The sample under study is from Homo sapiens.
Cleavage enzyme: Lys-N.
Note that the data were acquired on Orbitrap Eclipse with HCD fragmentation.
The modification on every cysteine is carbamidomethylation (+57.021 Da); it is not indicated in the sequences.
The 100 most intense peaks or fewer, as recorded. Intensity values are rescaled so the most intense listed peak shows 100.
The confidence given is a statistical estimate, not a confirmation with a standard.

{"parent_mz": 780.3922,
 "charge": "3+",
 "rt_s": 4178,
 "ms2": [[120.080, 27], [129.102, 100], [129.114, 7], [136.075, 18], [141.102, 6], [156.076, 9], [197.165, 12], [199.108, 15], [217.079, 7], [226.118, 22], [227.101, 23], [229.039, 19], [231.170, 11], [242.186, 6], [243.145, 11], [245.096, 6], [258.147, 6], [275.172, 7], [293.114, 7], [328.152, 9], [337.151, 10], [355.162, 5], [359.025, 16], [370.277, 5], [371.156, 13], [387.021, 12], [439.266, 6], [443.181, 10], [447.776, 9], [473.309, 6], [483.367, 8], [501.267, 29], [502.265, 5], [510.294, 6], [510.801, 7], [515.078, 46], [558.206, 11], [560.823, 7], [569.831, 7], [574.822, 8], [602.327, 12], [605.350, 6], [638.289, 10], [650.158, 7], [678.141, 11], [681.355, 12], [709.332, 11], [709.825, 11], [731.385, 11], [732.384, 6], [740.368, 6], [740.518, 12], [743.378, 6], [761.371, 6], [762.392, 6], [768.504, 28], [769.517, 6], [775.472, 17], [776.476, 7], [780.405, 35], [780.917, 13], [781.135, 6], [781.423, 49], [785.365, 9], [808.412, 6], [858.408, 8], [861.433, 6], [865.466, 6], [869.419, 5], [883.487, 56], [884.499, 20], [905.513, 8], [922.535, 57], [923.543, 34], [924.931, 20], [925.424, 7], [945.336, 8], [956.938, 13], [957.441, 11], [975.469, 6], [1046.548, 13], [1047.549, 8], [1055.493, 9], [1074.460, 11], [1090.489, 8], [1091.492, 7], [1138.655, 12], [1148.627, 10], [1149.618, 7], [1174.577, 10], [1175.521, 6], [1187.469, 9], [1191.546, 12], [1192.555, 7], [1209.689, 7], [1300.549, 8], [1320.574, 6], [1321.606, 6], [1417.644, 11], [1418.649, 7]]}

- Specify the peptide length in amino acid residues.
  A total of 19 residues.

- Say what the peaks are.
  120.080 [imm. F], 136.075 [imm. Y], 231.170 [y(2)], 242.186 [b(2)], 328.152 [int. PET], 370.277 [b(3)], 473.309 [y(4)], 483.367 [b(4)], 510.294 [b(8)^2+], 558.206 [int. PETDD], 574.822 [b(9)^2+], 709.332 [y(12)^2+], 731.385 [y(6)], 732.384 [y(6) iso1], 740.368 [b(12)^2+], 775.472 [b(6)], 776.476 [b(6) iso1], 869.419 [b(14)^2+], 905.513 [b(7)-NH3], 922.535 [b(7)], 923.543 [b(7) iso1], 924.931 [b(15)-H2O^2+], 925.424 [b(15)-H2O^2+ iso1], 975.469 [y(8)], 1090.489 [y(9)], 1091.492 [y(9) iso1], 1148.627 [b(9)], 1191.546 [y(10)], 1192.555 [y(10) iso1], 1320.574 [y(11)], 1417.644 [y(12)], 1418.649 [y(12) iso1]

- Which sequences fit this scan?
  KIKIYEFPETDDEEENKLV
Match confidence: 99%

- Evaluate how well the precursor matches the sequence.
  The error is -1.4 ppm, given a calculated m/z of 780.3933.

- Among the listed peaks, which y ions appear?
  y2, y4, y6, y8, y9, y10, y11 and y12.

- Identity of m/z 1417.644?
  That's y(12) at m/z 1417.644, in other words the last 12 residues (PETDDEEENKLV), charge 1+.

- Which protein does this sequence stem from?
  Septin-7 (SEPTIN7, Q16181), residues 219 to 237.